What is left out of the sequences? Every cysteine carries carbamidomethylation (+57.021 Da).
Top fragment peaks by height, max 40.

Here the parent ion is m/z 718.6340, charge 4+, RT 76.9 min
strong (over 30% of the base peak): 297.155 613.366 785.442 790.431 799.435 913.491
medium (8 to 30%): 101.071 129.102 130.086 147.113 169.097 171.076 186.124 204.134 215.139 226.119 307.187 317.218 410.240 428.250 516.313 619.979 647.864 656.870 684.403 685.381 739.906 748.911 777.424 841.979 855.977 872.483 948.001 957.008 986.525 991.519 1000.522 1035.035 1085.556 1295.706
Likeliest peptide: ELNTLRVTRSAAPSTLDSSSTAPAQLGK (99%)
Elemental formula: C120H207N37O44
Calculated mass: 2870.5098 Da
Share of listed intensity explained: 84%
Cleavages seen: 13 of 27
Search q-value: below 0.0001
Protein: Signal recognition particle receptor subunit beta (Srprb, P47758)
Species: Mus musculus
Precursor neutral mass: 2870.507 Da
Order not fixed by the main ion series: E1-A12, P13-S14, S20-T21, A24-Q25
Peak labels:
613.366: y6
913.491: b17++
799.435: b15++
790.431: b15-H2O++
297.155: PAQ internal
684.403: y7
855.977: b16++
129.102: y1-H2O
748.911: b14++
739.906: b14-H2O++
948.001: b18-H2O++
204.134: y2
307.187: y6++
656.870: b12++
147.113: y1
317.218: y3
872.483: y9
957.008: b18++
410.240: PAQL internal
186.124: y2-H2O
991.519: b19-H2O++
169.097: AP internal
1035.035: b20-H2O++
647.864: b12-H2O++
215.139: a2
1000.522: b19++
428.250: y4-NH3
516.313: y5
130.086: y1-NH3
1295.706: b12-NH3
1085.556: b21-H2O++
101.071: immonium Q

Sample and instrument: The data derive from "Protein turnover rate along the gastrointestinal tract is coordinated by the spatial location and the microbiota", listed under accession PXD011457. Organism of origin: Mus musculus. The peptides result from digestion with trypsin. For these spectra the fragmentation method was HCD.